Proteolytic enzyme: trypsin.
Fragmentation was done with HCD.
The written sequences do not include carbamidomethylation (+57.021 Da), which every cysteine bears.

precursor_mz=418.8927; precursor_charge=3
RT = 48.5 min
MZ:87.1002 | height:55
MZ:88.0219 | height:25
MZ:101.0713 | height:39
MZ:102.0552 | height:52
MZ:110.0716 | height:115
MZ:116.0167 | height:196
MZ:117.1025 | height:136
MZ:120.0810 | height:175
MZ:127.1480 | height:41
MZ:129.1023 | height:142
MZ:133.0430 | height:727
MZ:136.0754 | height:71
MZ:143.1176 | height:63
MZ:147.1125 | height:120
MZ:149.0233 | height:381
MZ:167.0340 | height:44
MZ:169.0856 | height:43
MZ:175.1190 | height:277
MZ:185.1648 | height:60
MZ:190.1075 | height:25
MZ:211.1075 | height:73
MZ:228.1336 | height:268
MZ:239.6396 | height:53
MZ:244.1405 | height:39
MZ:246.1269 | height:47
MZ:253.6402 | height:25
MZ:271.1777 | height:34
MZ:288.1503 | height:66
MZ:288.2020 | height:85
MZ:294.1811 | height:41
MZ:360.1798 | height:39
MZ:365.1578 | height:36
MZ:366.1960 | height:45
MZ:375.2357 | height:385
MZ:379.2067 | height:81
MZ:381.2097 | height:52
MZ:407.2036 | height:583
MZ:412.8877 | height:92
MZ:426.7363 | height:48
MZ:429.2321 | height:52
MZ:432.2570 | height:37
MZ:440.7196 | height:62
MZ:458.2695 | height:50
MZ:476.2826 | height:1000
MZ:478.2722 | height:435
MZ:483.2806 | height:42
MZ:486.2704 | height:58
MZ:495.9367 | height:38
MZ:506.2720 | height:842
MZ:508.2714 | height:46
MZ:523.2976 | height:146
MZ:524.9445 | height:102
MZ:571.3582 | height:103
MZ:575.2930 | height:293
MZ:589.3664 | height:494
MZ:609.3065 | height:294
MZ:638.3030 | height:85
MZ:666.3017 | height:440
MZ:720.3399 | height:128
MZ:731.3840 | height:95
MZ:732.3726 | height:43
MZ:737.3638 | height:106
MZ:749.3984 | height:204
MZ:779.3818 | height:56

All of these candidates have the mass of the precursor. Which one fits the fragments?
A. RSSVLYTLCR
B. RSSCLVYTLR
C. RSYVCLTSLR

RSYVCLTSLR, option C.

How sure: confident
Peak identities:
- imm C(cam), 133.0430
- imm Y, 136.0754
- y1, 175.1190
- b2, 244.1405
- b4²⁺, 253.6402
- y2-NH3, 271.1777
- y2, 288.2020
- y6-H2O²⁺, 366.1960
- y3, 375.2357
- a3, 379.2067
- b3, 407.2036
- prec-H2O³⁺, 412.8877
- b7²⁺, 440.7196
- y4-H2O, 458.2695
- y4, 476.2826
- b4, 506.2720
- y5-H2O, 571.3582
- y5, 589.3664
- a5, 638.3030
- b5, 666.3017
- y6-H2O, 731.3840
- y6-NH3, 732.3726
- y6, 749.3984
- b6, 779.3818